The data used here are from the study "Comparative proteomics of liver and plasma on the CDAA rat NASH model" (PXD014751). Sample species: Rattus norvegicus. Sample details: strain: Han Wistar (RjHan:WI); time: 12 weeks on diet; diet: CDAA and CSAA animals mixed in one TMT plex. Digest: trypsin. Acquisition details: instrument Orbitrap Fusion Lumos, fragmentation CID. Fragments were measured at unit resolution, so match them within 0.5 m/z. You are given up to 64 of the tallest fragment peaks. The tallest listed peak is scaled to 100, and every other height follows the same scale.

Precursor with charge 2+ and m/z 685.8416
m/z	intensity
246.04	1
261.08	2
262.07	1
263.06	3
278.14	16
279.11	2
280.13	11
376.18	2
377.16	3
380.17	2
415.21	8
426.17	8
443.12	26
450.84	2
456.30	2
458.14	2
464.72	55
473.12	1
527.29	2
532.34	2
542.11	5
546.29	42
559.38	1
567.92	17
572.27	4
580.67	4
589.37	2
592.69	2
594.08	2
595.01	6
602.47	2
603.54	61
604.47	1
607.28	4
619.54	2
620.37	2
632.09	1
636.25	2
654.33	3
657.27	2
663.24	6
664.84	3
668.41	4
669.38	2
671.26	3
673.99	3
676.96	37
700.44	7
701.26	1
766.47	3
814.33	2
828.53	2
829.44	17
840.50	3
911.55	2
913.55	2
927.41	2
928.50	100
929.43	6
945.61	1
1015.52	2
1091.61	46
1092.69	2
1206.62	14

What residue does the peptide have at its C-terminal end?
It is phenylalanine (F).

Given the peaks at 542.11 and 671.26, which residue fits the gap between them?
The spacing of 129.15 matches glutamate (E), whose residue mass is 129.04.

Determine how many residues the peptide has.
The peptide is 9 residues long.

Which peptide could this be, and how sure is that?
(tmt)-DINQEVYNF - confident, 99%

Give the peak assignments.
mz,ion
280.13,y2
443.12,y3
542.11,y4
671.26,y5
572.27,b3
700.44,b4
829.44,b5
928.50,b6
1091.61,b7
263.06,y2-NH3
426.17,y3-NH3
654.33,y5-NH3
676.96,parent-H2O^2+
701.26,b4 iso1
929.43,b6 iso1
1092.69,b7 iso1

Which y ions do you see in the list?
y2, y3, y4 and y5.

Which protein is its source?
Aconitate hydratase, mitochondrial (Aco2, Q9ER34), residues 145 to 153.

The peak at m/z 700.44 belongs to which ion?
mz=700.44; ion=b4; description=the first 4 residues (DINQ), charge 1+

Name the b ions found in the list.
b3, b4, b5, b6 and b7.